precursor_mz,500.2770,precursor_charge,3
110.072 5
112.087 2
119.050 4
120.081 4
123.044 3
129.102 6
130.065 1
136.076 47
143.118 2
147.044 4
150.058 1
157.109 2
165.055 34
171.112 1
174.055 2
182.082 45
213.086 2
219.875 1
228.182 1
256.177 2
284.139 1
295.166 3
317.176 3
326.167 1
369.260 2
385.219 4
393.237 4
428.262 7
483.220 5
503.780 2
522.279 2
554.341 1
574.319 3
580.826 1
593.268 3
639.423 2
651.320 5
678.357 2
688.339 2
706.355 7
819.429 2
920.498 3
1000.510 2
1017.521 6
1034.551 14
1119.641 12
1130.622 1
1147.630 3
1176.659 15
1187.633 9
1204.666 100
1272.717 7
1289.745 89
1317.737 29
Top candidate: RVHEELRNLGLY (prob. 99%)
Formula: C66H107N21O19; Calculated mass: 1497.8052 Da; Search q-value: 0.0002; Precursor neutral mass: 1497.809 Da
Labelled peaks:
y1 182.082
y2 295.166
b2 256.177
b3 393.237
b4 522.279
b5 651.320
b5^2 326.167
b7 920.498
b8 1034.551
b9 1147.630
b9^2 574.319
b10 1204.666
b11 1317.737
b8-NH3 1017.521
b9-NH3 1130.622
b10-NH3 1187.633
a2 228.182
a9 1119.641
a10 1176.659
a11 1289.745
internal LG-CO 143.118
internal LG 171.112
imm H 110.072
imm R-NH3 112.087
imm Y 136.076

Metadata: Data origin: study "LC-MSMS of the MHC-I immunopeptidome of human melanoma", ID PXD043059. Source species: Homo sapiens. Recorded for this sample: extract: MHC class I immunoprecipitated peptides. Enzyme field: none; sample not digested. Data were collected on orbitrap.